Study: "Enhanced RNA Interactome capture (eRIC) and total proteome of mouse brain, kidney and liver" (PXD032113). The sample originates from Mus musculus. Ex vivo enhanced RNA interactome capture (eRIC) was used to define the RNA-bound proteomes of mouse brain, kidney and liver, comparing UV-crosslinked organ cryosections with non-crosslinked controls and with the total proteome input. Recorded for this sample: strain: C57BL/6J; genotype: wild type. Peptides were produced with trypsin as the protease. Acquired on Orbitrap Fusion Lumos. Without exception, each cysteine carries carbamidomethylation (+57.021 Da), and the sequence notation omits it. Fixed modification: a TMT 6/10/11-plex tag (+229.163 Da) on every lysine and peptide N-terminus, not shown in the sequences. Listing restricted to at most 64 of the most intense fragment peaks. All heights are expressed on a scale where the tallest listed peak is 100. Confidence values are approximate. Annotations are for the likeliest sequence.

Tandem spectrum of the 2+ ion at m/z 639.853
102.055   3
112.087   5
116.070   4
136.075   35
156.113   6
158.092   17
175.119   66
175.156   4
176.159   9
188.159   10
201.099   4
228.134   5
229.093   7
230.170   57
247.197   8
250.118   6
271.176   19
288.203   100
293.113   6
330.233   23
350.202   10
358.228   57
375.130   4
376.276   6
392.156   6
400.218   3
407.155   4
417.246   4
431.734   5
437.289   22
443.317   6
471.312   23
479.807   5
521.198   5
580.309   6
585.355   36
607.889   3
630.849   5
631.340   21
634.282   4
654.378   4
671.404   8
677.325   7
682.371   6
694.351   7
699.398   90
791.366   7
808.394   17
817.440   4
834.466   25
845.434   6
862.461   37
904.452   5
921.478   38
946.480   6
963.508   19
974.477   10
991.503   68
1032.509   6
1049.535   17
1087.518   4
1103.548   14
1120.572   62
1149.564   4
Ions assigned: 102.055 E immonium; 112.087 R-NH3 immonium; 136.075 Y immonium; 158.092 y1-NH3; 175.119 y1; 201.099 int NN-CO; 228.134 int LN; 229.093 int NN; 230.170 tag ion; 271.176 y2-NH3; 288.203 y2; 293.113 int YE; 330.233 a1; 358.228 b1; 392.156 int NNY; 400.218 y3-NH3; 407.155 int NYE; 417.246 y3; 443.317 a2; 471.312 b2; 521.198 int NNYE; 580.309 y4; 585.355 b3; 630.849 precursor-H2O^2; 631.340 precursor-NH3^2; 671.404 a4; 677.325 y5-NH3; 682.371 b4-NH3; 694.351 y5; 699.398 b4; 791.366 y6-NH3; 808.394 y6; 834.466 a5; 845.434 b5-NH3; 862.461 b5; 904.452 y7-NH3; 921.478 y7; 963.508 a6; 974.477 b6-NH3; 991.503 b6
Rank 1: QLNNYEIR
Estimated probability: 0.99
Mods: only the fixed ones | Explained intensity: 80% | Cleavages seen: 7 of 7 | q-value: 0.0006 | Protein match: APOBEC1 complementation factor (A1cf, Q5YD48) | Observed mass: 1277.691 Da | Residues whose order the peaks leave open: none